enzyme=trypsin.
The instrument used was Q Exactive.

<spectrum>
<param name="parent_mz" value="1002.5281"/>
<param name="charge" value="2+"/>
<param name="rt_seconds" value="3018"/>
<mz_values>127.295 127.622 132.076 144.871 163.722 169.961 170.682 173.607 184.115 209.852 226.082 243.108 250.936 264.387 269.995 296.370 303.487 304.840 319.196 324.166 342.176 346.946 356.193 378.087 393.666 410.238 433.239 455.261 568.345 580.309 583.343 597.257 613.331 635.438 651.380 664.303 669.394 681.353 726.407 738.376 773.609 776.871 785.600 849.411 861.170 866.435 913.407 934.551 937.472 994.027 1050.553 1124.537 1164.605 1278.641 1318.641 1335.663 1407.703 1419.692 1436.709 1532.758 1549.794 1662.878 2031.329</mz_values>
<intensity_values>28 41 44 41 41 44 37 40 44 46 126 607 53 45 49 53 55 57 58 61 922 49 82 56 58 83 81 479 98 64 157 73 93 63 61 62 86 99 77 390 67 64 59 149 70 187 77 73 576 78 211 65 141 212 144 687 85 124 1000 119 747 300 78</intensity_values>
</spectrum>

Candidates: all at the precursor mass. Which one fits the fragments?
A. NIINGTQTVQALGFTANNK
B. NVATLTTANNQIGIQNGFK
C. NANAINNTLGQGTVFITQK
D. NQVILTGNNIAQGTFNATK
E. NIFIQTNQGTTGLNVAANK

D, which is NQVILTGNNIAQGTFNATK. b and y ions that find a matching peak: 3 for A, 0 for B, 0 for C, 20 for D and 0 for E.

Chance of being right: 99%
Peak identities: [(226.082, "b2-NH3"), (243.108, "b2"), (319.196, "y3"), (324.166, "b3-H2O"), (342.176, "b3"), (433.239, "y4"), (455.261, "b4"), (568.345, "b5"), (580.309, "y5"), (651.380, "b6-H2O"), (669.394, "b6"), (681.353, "y6"), (726.407, "b7"), (738.376, "y7"), (849.411, "y8-NH3"), (866.435, "y8"), (937.472, "y9"), (1050.553, "y10"), (1164.605, "y11"), (1278.641, "y12"), (1318.641, "y13-NH3"), (1335.663, "y13"), (1419.692, "y14-NH3"), (1436.709, "y14"), (1532.758, "y15-NH3"), (1549.794, "y15"), (1662.878, "y16")]